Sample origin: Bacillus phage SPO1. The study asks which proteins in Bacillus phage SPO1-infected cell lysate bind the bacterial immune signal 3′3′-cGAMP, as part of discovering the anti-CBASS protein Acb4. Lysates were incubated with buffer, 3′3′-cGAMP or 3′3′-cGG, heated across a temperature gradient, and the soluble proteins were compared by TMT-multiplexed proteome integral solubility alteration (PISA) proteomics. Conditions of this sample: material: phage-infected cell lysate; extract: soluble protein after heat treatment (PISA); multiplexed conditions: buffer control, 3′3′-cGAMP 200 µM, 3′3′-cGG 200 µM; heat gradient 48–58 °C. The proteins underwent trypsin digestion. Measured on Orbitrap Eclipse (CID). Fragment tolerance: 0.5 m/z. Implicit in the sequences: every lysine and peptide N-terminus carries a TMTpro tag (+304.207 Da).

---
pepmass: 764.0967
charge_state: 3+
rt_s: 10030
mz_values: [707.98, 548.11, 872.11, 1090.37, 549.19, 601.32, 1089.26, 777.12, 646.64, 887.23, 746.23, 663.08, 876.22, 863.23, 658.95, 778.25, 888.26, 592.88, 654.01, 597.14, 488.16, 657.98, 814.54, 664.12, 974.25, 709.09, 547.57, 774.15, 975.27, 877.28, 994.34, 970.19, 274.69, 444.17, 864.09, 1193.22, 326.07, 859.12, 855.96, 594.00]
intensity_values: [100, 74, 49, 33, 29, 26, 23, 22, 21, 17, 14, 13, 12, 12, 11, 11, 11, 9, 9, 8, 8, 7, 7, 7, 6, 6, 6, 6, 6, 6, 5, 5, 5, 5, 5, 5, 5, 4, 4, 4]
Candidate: LNELLSDPEVVNDPK (prob. 99%)
Chemical formula: C89[13C]14H170N20[15N]4O33; Calculated mass: 2289.2713 Da; Error: -1.3 ppm; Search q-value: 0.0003; Residues the ladder does not order: L1-L4, P8-E9, P14-K15
Identified fragments:
548.11 y2
663.08 y3
777.12 y4
876.22 y5
488.16 y6²⁺
601.32 y8²⁺
658.95 y9²⁺
774.15 b4
887.23 b5
974.25 b6
1089.26 b7
657.98 b9²⁺
707.98 b10²⁺
872.11 b13²⁺
859.12 y5-NH3
746.23 a4
863.23 b13-H2O²⁺ or b13-NH3²⁺
549.19 y2 13C
664.12 y3 13C
778.25 y4 13C
877.28 y5 13C
888.26 b5 13C